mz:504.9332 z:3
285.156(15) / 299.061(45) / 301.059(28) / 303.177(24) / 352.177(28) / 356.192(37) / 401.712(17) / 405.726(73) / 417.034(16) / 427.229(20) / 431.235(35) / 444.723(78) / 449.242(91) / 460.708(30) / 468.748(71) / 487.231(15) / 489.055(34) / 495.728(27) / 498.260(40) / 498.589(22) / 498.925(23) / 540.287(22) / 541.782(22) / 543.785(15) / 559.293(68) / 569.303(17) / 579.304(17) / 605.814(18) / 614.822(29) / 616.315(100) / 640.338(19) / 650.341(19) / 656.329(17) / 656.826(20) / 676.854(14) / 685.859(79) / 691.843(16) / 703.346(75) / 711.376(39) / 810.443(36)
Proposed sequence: AAAAAAAAAAVSGGAQQR (confident)
PTMs: none; Calculated mass: 1511.7805 Da; Backbone bonds with an ion: 13 of 17; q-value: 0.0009; Source protein: AT-rich interactive domain-containing protein 1A (Arid1a, A2BH40); Neutral mass: 1511.778 Da; Specificity: one end was not made by the enzyme
What each peak is: 616.32 = y(6), 685.86 = y(16)++, 703.35 = y(7), 559.29 = y(5), 711.38 = b(10), 356.19 = b(5), 810.44 = b(11), 431.24 = y(3), 614.82 = y(14)++, 352.18 = y(7)++, 303.18 = y(2), 498.93 = precursor-H2O+++, 427.23 = b(6), 650.34 = y(15)++, 640.34 = b(9), 605.81 = y(14)-H2O++, 401.71 = y(8)++, 579.30 = y(13)++, 569.30 = b(8), 543.79 = y(12)++, 285.16 = b(4), 676.85 = y(16)-H2O++

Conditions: The sample was taken from Mus musculus. Experimental condition: strain: mouse embryonic stem cells; material: nuclear extract; treatment: DSSO cross-linking; extract: anti-ARID1A immunoprecipitation, high-pH reversed-phase fractionated. Proteolytic enzyme: trypsin. The fragmentation method was CID, and the measurements were made on Orbitrap Fusion Lumos.